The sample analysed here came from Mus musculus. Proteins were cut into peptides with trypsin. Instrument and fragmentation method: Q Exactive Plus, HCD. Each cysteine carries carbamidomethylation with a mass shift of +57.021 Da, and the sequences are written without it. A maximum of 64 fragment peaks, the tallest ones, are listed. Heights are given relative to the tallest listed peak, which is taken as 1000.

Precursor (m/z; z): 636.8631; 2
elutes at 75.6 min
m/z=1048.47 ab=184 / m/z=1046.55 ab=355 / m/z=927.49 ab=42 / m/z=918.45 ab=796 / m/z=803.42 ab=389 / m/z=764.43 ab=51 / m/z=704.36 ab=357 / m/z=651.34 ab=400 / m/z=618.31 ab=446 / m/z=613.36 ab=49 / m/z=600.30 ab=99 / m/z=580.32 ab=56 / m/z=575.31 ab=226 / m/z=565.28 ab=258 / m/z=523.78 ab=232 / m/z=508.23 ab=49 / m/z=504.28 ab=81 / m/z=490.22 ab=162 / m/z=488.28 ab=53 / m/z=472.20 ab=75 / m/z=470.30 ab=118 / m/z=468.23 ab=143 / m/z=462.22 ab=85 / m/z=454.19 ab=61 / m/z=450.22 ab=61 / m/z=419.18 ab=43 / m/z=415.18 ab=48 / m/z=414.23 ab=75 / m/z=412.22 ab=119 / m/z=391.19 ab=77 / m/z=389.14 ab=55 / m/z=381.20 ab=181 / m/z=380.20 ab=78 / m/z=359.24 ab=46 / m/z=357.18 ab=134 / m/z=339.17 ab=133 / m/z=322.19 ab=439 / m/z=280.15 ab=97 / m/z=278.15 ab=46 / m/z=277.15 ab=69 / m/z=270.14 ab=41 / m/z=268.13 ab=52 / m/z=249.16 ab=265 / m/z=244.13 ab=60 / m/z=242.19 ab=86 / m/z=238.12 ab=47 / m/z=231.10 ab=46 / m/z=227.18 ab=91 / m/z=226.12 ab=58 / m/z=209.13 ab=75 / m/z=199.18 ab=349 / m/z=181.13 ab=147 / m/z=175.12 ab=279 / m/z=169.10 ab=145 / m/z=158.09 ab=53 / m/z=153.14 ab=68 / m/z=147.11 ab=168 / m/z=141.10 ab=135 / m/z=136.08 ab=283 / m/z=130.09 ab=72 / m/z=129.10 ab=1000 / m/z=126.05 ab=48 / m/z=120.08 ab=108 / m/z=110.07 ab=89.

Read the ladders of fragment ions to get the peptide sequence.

Precursor m/z 636.8631 at 2+ works out to 1271.712 Da neutral mass.

From the C-terminus, the y series, with water plus one proton (19.018) as its origin:
y1 175.12: +156.10 = R
y3 391.19: +216.07 = a gap that fits D + T, or E + S (order open)
y4 504.28: +113.09 = L/I
y5 575.31: +71.03 = A
y6 704.36: +129.05 = E
y7 803.42: +99.06 = V
y8 918.45: +115.03 = D
y9 1046.55: +128.10 = K
Last y ion to whole peptide (MH+): 226.17 = possibly L/I + L/I

From a start of one proton (1.007), the b ions read from the N-terminal end:
b2 227.18: +226.17 = possibly L/I + L/I
b4 470.30: +243.12 = a gap that fits D + K, or G + W, or R + S (order open)

That gives (226.17 Da)KDVEAL(216.07 Da)R; these steps do not settle the rest. Each L may be isoleucine.

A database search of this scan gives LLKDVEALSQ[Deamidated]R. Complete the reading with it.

LL weighs 226.168, for the gap of 226.17.
SQ[Deamidated] weighs 216.075, for the gap of 216.07.
Calculated mass 1271.709 Da; observed 1271.712 Da.

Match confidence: very strong, 98%
Fragment annotation:
y1 +R 175.12
y3 +SQ[Deamidated] 391.19
y4 +L 504.28
y5 +A 575.31
y6 +E 704.36
y7 +V 803.42
y8 +D 918.45
y9 +K 1046.55
y9^2 523.78
y10^2 +L 580.32
b2 +LL 227.18
b4 +KD 470.30
y1-NH3 158.09
a2 199.18
internal DVEA 415.18